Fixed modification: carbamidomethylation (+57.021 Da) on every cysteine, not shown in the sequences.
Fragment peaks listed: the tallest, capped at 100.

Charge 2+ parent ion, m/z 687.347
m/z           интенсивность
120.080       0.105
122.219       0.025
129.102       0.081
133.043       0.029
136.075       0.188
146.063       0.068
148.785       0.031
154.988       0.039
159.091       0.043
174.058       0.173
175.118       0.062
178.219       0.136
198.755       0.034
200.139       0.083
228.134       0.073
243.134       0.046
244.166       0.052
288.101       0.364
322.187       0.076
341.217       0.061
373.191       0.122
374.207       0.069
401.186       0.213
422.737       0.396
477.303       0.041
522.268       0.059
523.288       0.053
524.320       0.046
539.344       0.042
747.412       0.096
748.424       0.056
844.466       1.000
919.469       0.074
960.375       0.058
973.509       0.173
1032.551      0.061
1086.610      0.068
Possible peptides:
1. [Acetyl]-MNLEPPKAEFR	99%
Modifications: acetylation on the N-terminus
Formula: C61H96N16O18S
Calculated mass: 1372.6809 Da
Matched intensity: 73%
Backbone bonds with an ion: 8 of 10
Protein match: Retinal rod rhodopsin-sensitive cGMP 3',5'-cyclic phosphodiesterase subunit gamma (PDE6G, P18545)
Location: 1-11
Taxon: Homo sapiens
Precursor neutral mass: 1372.679 Da
Interpreted peaks: 120.080 -> imm(F), 146.063 -> a1, 174.058 -> b1, 175.118 -> y1, 200.139 -> int(KA), 228.134 -> int(NL), 243.134 -> int(LE), 288.101 -> b2, 322.187 -> y2, 373.191 -> a3, 374.207 -> y6²⁺, 401.186 -> b3, 422.737 -> y7²⁺, 522.268 -> y4, 523.288 -> int(PPKAE), 747.412 -> y6, 844.466 -> y7, 973.509 -> y8

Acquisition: Organism of origin: Homo sapiens. Sample details: material: retinal pigment epithelium, organelle-enriched fraction; clinical group: no AMD (Minnesota Grading System stage 1). Protein digestion was performed with trypsin. The instrument used was Orbitrap Fusion Lumos.